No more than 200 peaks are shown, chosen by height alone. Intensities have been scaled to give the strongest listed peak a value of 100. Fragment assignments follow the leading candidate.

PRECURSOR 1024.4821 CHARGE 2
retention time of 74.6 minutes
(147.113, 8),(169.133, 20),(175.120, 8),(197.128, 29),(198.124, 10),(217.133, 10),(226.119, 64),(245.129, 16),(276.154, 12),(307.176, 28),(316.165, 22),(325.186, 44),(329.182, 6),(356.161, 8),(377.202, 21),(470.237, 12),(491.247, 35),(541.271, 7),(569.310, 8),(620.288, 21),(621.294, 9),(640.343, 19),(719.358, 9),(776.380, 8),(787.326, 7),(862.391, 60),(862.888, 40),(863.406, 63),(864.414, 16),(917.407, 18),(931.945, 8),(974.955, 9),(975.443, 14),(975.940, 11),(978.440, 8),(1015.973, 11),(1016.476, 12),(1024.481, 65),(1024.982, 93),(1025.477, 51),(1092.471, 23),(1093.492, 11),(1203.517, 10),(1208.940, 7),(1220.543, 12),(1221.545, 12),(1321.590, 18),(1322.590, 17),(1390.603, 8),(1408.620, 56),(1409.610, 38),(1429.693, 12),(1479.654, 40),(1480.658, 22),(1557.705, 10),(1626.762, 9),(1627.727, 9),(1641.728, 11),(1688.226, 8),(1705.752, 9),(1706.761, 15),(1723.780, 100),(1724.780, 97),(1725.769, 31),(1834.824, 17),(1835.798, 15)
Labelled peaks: 147.11 is y1 +K, 276.15 is y2 +E, 377.20 is y3 +T, 491.25 is y4 +N, 620.29 is y5 +E, 719.36 is y6 +V, 776.38 is y7 +G, 863.41 is y8 +S, 978.44 is y9 +D, 1092.47 is y10 +N, 1220.54 is y11 +Q, 1321.59 is y12 +T, 1408.62 is y13 +S, 1479.65 is y14 +A, 1723.78 is y16 +PF, 862.39 is y16^2, 974.96 is y18^2 +PQ, 197.13 is b2 +VP, 325.19 is b3 +Q, 569.31 is b5 +PF, 640.34 is b6 +A, 1557.71 is b15, 1203.52 is y11-17, 1390.60 is y13-18, 1705.75 is y16-18, 1706.76 is y16-17, 1834.82 is y17-17, 917.41 is y17-18^2, 307.18 is b3-18, 169.13 is a2, 1015.97 is precursor-17^2, 1024.48 is precursor^2, 198.12 is internal-PQ-28, 217.13 is internal-PF-28, 226.12 is internal-PQ, 245.13 is internal-PF, 316.17 is internal-PFA, 470.24 is internal-PQPF, 621.29 is y5 isotope, 862.89 is y16^2 isotope, 864.41 is y8 isotope, 1016.48 is precursor-17^2 isotope, 1024.98 is precursor^2 isotope, 1025.48 is precursor^2 2nd isotope, 1221.55 is y11 isotope, 1322.59 is y12 isotope, 1480.66 is y14 isotope, 1724.78 is y16 isotope, 1725.77 is y16 2nd isotope
Possible identities: {"VPQPFASTQNDSGVENTEK": "99%"}
Modifications: none; Elemental formula: C86H134N24O34; Theoretical neutral mass: 2046.9494 Da; Error: +0.1 ppm; Share of listed intensity explained: 88%; Bonds covered: 17 of 18; Neutral mass: 2046.950 Da

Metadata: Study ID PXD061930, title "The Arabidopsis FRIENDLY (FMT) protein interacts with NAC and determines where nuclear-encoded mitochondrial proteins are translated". Organism: Arabidopsis thaliana. Experimental condition: material: seedlings; time: 8 days growth, 6 h biotin labelling; medium: liquid medium; extract: streptavidin-purified biotinylated proteins, on-bead trypsin digest. Digestion of the proteins employed trypsin. What were the spectra measured on? Q Exactive Plus.